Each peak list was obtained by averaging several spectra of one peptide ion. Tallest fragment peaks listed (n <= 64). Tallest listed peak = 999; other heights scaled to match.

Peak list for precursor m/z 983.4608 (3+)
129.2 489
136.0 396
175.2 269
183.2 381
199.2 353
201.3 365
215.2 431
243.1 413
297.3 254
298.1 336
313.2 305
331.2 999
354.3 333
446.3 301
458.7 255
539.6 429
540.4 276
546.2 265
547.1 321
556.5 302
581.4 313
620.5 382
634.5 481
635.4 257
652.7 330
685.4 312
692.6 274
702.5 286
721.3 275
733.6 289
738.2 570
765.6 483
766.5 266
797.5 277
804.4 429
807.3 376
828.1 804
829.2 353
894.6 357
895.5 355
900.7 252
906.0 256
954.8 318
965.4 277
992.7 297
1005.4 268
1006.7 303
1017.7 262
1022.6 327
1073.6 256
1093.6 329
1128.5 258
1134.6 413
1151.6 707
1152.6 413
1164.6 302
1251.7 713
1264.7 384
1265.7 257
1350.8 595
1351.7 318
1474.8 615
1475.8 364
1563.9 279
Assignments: y3+ (331.2), y4+ (446.3), y5+ (547.1), y6+ (634.5), y7+ (765.6), y8+ (894.6), y9+ (1022.6), y10+ (1151.6), y11+ (1264.7), b2+ (243.1), b6+ (685.4), y1-H2O+ (129.2), b3-H2O+ (354.3), b11-NH3+ (1128.5), a2+ (215.2), y13++ or b14++ (738.2), y13+ or b14+ (1474.8), y6+ isotope (635.4), y7+ isotope (766.5), y10+ isotope (1152.6), y11+ isotope (1265.7)
ID: ELEANQSGQTSLESPLLEQEMSTDPSK (very high, 99%)
Modifications: none
Intensity explained: 38%
Bonds covered: 11 of 26
Stretches of unproven order: E1-L2, E3-Q6, S7-L16, P25-K27

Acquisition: The sample is from Zea mays. Which fragmentation method? HCD. Fragments were measured at unit resolution, so match them within 0.5 m/z.